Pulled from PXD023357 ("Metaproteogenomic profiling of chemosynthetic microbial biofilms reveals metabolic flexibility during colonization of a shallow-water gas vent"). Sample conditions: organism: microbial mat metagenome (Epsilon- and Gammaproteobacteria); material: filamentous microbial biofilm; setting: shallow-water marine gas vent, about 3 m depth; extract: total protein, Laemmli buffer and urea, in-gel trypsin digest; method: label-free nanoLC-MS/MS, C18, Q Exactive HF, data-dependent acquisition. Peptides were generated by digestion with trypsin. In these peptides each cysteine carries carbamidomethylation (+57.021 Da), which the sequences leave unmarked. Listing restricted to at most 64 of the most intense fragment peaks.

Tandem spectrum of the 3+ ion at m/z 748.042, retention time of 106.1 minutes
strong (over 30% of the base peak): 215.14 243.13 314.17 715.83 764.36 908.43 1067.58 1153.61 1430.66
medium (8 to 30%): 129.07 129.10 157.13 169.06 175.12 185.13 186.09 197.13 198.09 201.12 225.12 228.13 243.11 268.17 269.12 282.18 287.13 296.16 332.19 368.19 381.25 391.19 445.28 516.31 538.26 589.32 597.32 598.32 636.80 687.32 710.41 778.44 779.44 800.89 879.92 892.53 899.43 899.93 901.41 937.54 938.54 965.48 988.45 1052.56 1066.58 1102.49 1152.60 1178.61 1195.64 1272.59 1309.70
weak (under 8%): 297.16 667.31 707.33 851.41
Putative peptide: EIAIGGTAVGTGLNSHPEFSER [50%]; alternatively EIAIGGTAVGTGINSHPEFSER [50%]
Precursor neutral mass: 2241.104 Da
Peak labels for the first candidate:
157.13  IA-28 internal
175.12  y1
185.13  IA internal
215.14  a2
225.12  b2-18
228.13  LN internal
243.13  b2
287.13  y2-17
296.16  b3-18
314.17  b3
391.19  y3
538.26  y4
636.80  y11^2
687.32  y12^2
715.83  y13^2
764.36  y6
800.89  y15^2
851.41  y16^2
879.92  y17^2
899.43  y18-18^2
899.93  y18-17^2
901.41  y7
908.43  y18^2
988.45  y8
1102.49  y9
1272.59  y11
1430.66  y13
Probably mixed in: GQGVTCIYVAIGQK (2+, m/z 747.39): b2 186.09, b3 243.11, y3 332.19, y4 445.28, y5 516.31, y7 778.44, y10 1152.60